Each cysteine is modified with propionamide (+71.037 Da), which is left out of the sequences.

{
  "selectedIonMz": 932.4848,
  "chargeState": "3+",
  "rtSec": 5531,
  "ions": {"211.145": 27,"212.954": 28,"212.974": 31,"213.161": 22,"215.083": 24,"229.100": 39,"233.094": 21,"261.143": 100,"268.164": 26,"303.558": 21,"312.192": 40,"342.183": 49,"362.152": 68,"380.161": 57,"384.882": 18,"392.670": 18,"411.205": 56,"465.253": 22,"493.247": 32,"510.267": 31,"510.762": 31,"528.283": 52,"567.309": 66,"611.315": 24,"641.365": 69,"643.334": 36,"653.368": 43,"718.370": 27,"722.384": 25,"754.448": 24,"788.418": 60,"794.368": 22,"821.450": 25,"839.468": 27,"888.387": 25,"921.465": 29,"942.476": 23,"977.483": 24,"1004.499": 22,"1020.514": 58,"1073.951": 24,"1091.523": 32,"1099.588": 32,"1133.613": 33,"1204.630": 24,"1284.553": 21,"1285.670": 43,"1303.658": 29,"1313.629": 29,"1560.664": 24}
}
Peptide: MTFLPTMVVLSTMMLPLTPMLSVLE
Posterior probability: 0.90
Calculated mass: 2794.4467 Da; Precursor mass error: -5.0 ppm; Share of listed intensity explained: 47%; Bonds covered: 9 of 24; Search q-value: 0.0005; Order not fixed by the main ion series: M1-T2, P5-V8, S11-L15, P16-T18, P19-V23, L24-E25
Interpreted peaks: [(215.083, "b2-H2O"), (233.094, "b2"), (261.143, "y2"), (312.192, "int LPT"), (342.183, "int MLP"), (362.152, "b3-H2O"), (380.161, "b3"), (465.253, "a4"), (493.247, "b4"), (528.283, "int PTMVV"), (641.365, "int PTMVVL"), (653.368, "int PLTPML"), (788.418, "y7"), (921.465, "b8"), (1020.514, "b9"), (1099.588, "y10"), (1133.613, "b10"), (1303.658, "b12-H2O")]

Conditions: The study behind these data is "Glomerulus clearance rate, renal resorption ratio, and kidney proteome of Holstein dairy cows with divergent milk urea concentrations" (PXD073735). The sample was obtained from Bos taurus. Proteins were cut into peptides with trypsin. Acquired on Q Exactive HF.